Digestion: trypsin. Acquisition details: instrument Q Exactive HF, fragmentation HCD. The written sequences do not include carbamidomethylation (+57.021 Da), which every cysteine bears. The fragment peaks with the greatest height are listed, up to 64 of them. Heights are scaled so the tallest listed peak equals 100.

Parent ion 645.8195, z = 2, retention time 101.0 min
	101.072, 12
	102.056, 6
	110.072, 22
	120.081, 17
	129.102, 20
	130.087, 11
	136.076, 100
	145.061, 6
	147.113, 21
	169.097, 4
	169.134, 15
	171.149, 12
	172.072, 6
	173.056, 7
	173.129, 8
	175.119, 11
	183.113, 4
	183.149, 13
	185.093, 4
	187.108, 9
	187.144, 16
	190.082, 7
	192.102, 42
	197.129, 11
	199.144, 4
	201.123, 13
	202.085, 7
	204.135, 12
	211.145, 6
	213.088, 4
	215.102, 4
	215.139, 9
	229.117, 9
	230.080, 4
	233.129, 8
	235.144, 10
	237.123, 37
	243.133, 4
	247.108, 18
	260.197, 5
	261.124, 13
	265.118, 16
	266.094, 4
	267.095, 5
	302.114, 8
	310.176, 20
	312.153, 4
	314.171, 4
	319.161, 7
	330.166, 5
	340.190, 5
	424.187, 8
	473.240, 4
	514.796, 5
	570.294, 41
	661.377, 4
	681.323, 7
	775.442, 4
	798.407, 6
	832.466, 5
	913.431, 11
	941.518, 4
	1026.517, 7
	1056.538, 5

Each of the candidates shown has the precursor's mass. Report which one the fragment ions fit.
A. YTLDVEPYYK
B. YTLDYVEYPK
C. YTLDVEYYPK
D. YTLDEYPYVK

A - YTLDVEPYYK.

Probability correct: 99%
Assigned peaks: 147.113: y1 +K; 310.176: y2 +Y; 473.240: y3 +Y; 570.294: y4 +P; 798.407: y6 +VE; 913.431: y7 +D; 1026.517: y8 +L; 265.118: b2 +YT; 129.102: y1-18; 130.087: y1-17; 681.323: y5-18; 247.108: b2-18; 237.123: a2; 187.108: int. DV-28; 187.144: int. TL-28; 197.129: int. TL-18; 201.123: int. LD-28; 215.102: int. DV; 215.139: int. TL; 229.117: int. LD; 233.129: int. PY-28; 261.124: int. PY; 312.153: int. TLD-18; 330.166: int. TLD; 424.187: int. PYY; 102.056: immonium E; 136.076: immonium Y